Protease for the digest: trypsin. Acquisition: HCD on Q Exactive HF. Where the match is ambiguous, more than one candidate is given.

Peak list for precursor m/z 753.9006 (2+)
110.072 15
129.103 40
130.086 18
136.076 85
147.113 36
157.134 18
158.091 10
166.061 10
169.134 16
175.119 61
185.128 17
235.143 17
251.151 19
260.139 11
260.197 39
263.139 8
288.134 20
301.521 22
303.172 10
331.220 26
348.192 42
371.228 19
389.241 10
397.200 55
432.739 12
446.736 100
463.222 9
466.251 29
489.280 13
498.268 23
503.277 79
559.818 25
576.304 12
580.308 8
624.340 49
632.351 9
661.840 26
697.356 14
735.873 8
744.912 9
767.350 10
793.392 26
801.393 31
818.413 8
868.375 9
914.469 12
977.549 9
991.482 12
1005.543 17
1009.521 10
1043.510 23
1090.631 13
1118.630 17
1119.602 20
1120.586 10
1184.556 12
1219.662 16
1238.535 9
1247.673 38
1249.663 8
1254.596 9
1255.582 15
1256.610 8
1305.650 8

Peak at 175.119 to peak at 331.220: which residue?
Difference 156.101, in line with arginine (R) (residue mass 156.101).

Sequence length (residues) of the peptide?
Number of residues: 13.

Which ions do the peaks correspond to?
136.076 immonium Y | 157.134 a(2) | 158.091 y(1)-NH3 | 175.119 y(1) | 185.128 b(2) | 331.220 y(2) | 348.192 b(3) | 463.222 int AYVE | 466.251 y(8)^2 | 576.304 b(5) | 580.308 y(10)^2 | 632.351 y(5) | 661.840 y(11)^2 | 697.356 y(12)^2 | 801.393 y(7)-NH3 | 818.413 y(7) | 914.469 y(8)-NH3 | 1043.510 y(9)-NH3 | 1305.650 y(11)-NH3

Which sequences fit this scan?
LAYVEIGEATERR 99%
Further peaks fit a co-eluting peptide: RVVGEHDVLIEIK [z=2] - 147.113 y(1) | 260.197 y(2) | 389.241 y(3) | 793.392 b(7) | 1005.543 b(9) | 1118.630 b(10) | 1247.673 b(11)